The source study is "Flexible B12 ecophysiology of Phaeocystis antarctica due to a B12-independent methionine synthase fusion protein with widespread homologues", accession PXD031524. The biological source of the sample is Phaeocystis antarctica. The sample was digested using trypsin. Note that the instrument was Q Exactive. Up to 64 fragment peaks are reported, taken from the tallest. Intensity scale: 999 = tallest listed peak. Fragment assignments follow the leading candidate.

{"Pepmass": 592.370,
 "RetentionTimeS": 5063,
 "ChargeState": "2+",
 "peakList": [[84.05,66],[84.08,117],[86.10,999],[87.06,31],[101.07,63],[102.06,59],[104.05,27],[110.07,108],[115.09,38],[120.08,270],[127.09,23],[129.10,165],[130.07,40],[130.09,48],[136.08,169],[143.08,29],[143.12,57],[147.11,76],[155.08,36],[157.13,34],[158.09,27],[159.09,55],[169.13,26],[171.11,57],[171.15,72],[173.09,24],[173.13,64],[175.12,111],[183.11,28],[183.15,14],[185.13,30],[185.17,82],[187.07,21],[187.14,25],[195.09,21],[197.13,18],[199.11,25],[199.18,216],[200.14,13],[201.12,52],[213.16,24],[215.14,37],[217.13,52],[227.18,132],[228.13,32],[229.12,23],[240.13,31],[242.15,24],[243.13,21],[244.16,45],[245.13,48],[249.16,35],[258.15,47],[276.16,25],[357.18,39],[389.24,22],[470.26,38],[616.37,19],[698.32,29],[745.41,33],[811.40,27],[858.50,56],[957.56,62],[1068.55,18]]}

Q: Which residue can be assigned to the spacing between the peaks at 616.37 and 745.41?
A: Delta = 129.04; match: glutamate (E) (residue mass 129.04).

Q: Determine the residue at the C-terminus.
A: K = lysine.

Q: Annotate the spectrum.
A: y1 at 147.11; y3 at 389.24; y5 at 616.37; y6 at 745.41; y7 at 858.50; y8 at 957.56; b2 at 227.18; y1-H2O at 129.10; y1-NH3 at 130.09; y2-H2O at 258.15; a2 at 199.18; internal-IEN at 357.18; internal-IENL at 470.26; imm E-H2O at 84.05; imm K-NH3 at 84.08; imm L/I at 86.10; imm N at 87.06; imm E at 102.06

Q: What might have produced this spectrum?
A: ILVIENLIEK
Match probability: 0.99

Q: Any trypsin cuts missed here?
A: Missed sites: 0.